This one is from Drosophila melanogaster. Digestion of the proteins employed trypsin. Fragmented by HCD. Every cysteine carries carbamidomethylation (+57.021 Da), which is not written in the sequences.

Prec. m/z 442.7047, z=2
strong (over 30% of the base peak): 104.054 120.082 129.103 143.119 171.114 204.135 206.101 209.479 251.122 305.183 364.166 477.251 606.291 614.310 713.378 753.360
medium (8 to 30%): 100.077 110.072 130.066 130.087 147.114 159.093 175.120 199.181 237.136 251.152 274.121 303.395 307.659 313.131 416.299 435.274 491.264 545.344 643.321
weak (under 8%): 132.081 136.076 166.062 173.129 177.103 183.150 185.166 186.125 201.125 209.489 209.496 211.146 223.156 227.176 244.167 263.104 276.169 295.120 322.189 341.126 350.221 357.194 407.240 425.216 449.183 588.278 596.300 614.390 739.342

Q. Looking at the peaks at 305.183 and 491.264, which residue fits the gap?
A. gap=186.081; residue=tryptophan (W); residue mass=186.079

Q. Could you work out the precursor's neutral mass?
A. With 1.00728 as the proton mass, (m/z − 1.00728) × 2 = 883.395 Da.

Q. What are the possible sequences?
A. MFDWTGK
Reliability: 0.99

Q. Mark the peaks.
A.
104.054	immonium M
120.082	immonium F
129.103	y1-H2O+
130.087	y1-NH3+
147.114	y1+
159.093	immonium W
186.125	y2-H2O+
204.135	y2+
251.122	a2+
305.183	y3+
449.183	int. FDW
491.264	y4+
588.278	y5-H2O+
606.291	y5+
753.360	y6+

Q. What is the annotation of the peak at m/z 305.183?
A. The ion observed at m/z 305.183 is y3+. It represents the last 3 residues (TGK), charge 1+.

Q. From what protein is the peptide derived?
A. Fat body protein 2 (Fbp2, P54398), residues 1 to 7.

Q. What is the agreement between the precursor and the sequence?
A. Referenced to the computed m/z of 442.7022, the error is +5.7 ppm.